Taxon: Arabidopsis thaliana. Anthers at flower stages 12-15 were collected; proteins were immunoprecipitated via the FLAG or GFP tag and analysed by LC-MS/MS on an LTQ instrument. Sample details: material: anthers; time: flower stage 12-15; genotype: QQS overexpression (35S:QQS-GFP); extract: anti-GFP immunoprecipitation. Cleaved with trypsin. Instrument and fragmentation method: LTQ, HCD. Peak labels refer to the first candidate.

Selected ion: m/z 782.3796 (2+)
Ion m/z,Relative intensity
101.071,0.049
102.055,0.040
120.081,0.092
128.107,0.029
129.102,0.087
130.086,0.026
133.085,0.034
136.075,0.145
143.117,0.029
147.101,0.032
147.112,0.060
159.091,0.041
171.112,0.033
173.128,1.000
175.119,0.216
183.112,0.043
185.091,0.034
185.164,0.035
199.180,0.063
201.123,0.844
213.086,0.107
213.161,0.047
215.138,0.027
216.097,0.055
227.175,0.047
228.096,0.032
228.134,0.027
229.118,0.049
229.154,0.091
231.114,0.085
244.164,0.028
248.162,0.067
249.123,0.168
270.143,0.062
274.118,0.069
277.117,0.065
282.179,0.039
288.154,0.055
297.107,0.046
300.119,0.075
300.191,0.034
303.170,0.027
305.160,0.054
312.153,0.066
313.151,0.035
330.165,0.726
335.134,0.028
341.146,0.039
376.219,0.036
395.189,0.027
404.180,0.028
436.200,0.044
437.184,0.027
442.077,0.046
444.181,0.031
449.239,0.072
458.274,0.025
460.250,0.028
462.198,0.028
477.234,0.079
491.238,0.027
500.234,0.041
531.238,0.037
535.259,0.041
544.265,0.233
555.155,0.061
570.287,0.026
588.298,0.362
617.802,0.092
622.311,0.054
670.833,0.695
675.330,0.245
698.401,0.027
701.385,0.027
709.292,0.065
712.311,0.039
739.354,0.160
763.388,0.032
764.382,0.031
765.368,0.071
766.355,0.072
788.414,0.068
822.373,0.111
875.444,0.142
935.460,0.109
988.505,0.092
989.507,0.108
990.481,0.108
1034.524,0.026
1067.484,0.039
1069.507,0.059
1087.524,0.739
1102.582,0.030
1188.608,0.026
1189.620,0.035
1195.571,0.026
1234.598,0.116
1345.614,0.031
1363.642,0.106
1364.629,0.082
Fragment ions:
ion	m/z
y1+ +K	147.11
y2+ +T	248.16
y3+ +Q	376.22
y4+ +D	491.24
y5+ +P	588.30
y6+ +S	675.33
y7+ +L	788.41
y8+ +S	875.44
y9+ +D	990.48
y10+ +P	1087.52
y10++	544.27
y11+ +F	1234.60
y11++	617.80
y12+ +E	1363.64
b2+ +TV	201.12
b3+ +E	330.17
b4+ +F	477.23
y1-H2O+	129.10
y1-NH3+	130.09
y5-H2O+	570.29
y10-H2O+	1069.51
y10-H2O++	535.26
y12-H2O+	1345.61
b2-H2O+	183.11
b3-H2O+	312.15
a2+	173.13
a4+	449.24
int SP	185.09
int PD	213.09
int VE	229.12
int EF-CO	249.12
int SLS-H2O	270.14
int EF	277.12
int SLS	288.15
int PDS	300.12
int PDQ	341.15
int PDSLS	500.23
immonium Q	101.07
immonium E	102.06
immonium F	120.08
Rank 1: TVEFPDSLSPDQTK
Conf.: confident
Mods: none
Chemical formula: C68H106N16O26
Error: -1.1 ppm
Matched intensity: 63%
Bonds covered: 12 of 13
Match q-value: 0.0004
Cleavage: one end was not made by the enzyme